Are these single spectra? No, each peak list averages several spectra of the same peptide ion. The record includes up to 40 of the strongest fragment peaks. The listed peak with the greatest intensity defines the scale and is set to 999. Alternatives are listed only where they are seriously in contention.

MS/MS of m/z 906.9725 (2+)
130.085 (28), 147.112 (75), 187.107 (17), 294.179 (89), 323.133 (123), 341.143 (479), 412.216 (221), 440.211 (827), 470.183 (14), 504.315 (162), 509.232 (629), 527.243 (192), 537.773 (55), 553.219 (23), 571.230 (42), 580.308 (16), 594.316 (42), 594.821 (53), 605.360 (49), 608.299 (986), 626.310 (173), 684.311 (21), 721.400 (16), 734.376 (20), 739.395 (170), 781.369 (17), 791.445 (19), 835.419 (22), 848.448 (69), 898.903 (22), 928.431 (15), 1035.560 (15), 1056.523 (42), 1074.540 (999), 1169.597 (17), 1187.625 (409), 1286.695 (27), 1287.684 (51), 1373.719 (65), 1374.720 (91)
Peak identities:
  147.112 y(1)
  294.179 y(2)
  504.315 y(4)
  605.360 y(5)
  848.448 y(8)
  1074.540 y(10)
  537.773 y(10)++
  1187.625 y(11)
  594.316 y(11)++
  1286.695 y(12)
  1373.719 y(13)
  341.143 b(3)
  440.211 b(4)
  527.243 b(5)
  626.310 b(6)
  739.395 b(7)
  130.085 y(1)-NH3
  1056.523 y(10)-H2O
  323.133 b(3)-H2O
  509.232 b(5)-H2O
  608.299 b(6)-H2O
  412.216 a(4)
  187.107 int(VS)
  470.183 int(PEGGE)
  571.230 int(PEGGET)
  594.821 y(11)++ M+1
  1374.720 y(13) M+1
Likeliest peptide: Q[Gln->pyro-Glu]TQVSVLPEGGETPLFK
Assignment confidence: 99%
Close rivals: -
Mods: cyclisation to pyroglutamate on Q1 | Chemical formula: C82H129N19O27 | Bond coverage: 10 of 16 | Species: Mus musculus | Order not fixed by the main ion series: Q1-Q3, P8-E9, G10-E12, P14-L15

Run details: Sample organism: Mus musculus. Ions fragmented via HCD.